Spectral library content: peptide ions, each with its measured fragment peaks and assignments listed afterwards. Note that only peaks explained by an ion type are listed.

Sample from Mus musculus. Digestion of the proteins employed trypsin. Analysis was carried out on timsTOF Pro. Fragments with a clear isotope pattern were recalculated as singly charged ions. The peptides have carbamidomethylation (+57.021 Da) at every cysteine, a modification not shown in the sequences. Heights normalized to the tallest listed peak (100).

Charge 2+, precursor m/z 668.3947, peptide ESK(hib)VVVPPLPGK
301.186[10] (y3);
302.169[3] (internal SK(hib));
413.200[11] (b3-H2O);
431.213[21] (b3);
500.303[4] (internal SK(hib)VV);
512.273[4] (b4-H2O);
530.278[22] (b4);
608.375[100] (y6);
611.334[29] (b5-H2O);
629.348[19] (b5);
707.443[28] (y7);
710.404[20] (b6-H2O);
728.415[25] (b6);
806.510[44] (y8);
905.580[35] (y9);
1018.585[2] (b9-NH3);
1035.613[5] (b9);
1119.711[10] (y10)
Conf.: 90%

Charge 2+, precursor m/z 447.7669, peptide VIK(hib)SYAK
381.209[2] (y3);
398.236[3] (y6++);
409.283[1] (b3-H2O);
427.289[1] (b3);
438.765[1] (precursor-H2O++);
468.245[7] (y4);
664.372[4] (y5-H2O);
677.378[1] (b5);
682.375[100] (y5);
795.458[35] (y6);
894.526[56] (precursor)
Conf.: 90%